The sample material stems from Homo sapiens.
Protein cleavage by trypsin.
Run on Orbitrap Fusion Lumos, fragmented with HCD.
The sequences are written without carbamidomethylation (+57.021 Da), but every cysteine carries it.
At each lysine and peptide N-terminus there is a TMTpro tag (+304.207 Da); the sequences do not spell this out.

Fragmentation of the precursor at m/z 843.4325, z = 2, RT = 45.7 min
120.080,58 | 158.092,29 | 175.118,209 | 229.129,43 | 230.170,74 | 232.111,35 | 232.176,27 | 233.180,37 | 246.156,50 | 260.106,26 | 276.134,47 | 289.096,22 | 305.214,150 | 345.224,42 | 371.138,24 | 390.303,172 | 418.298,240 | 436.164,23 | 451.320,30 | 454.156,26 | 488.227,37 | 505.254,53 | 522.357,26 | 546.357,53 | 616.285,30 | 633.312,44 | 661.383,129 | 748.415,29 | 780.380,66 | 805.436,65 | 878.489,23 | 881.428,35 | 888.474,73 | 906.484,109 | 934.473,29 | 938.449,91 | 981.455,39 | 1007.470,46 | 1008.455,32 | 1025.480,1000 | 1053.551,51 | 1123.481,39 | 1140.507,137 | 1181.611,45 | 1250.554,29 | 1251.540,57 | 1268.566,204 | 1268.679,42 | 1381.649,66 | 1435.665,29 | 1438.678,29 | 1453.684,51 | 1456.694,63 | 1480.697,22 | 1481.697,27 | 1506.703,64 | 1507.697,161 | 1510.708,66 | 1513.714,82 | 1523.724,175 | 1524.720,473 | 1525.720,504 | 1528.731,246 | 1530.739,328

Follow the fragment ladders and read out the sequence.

Precursor m/z 843.4325, charge 2+, neutral mass 1684.850 Da.

In the y series, reading runs from the C-terminus and begins at water plus a proton (19.018):
y1 175.118: +156.100 = R
y2 246.156: +71.038 = A
y3 345.224: +99.068 = V
y4 505.254: +160.030 = C(+57.02)
y5 633.312: +128.058 = Q
y6 780.380: +147.068 = F
y7 881.428: +101.048 = T
y8 938.449: +57.021 = G
y9 1025.480: +87.031 = S
y10 1140.507: +115.027 = D
y11 1268.566: +128.059 = Q
Remaining mass between the last y ion and MH+: 417.29 = L/I with the terminal +304.21

b ions, from the N-terminus, starting at a proton (1.007):
b1 418.298: +417.291 = L/I with the terminal +304.21
b2 546.357: +128.059 = Q
b3 661.383: +115.026 = D
b4 748.415: +87.032 = S
b5 805.436: +57.021 = G
b6 906.484: +101.048 = T
b7 1053.551: +147.067 = F
b8 1181.611: +128.060 = Q

The peptide comes out as LQDSGTFQCVAR, calculated mass 1684.853 Da. These steps cannot tell L from I.

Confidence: very high, 99%
Peak annotations: 1025.480 (y9); 418.298 (b1); 175.118 (y1); 1268.566 (y11); 390.303 (a1); 305.214 (whole tag); 1140.507 (y10); 661.383 (b3); 906.484 (b6); 938.449 (y8); 888.474 (b6-H2O); 780.380 (y6); 805.436 (b5); 120.080 (immonium F); 1251.540 (y11-NH3); 546.357 (b2); 505.254 (y4); 1053.551 (b7); 246.156 (y2); 276.134 (int(FQ)); 1007.470 (y9-H2O); 1181.611 (b8); 633.312 (y5); 229.129 (y2-NH3); 345.224 (y3); 1123.481 (y10-NH3); 488.227 (y4-NH3); 881.428 (y7); 232.111 (int(CV-CO)); 1008.455 (y9-NH3); 616.285 (y5-NH3); 748.415 (b4); 1250.554 (y11-H2O); 158.092 (y1-NH3); 260.106 (int(CV)); 878.489 (a6); 436.164 (int(FQC)); 289.096 (int(QC))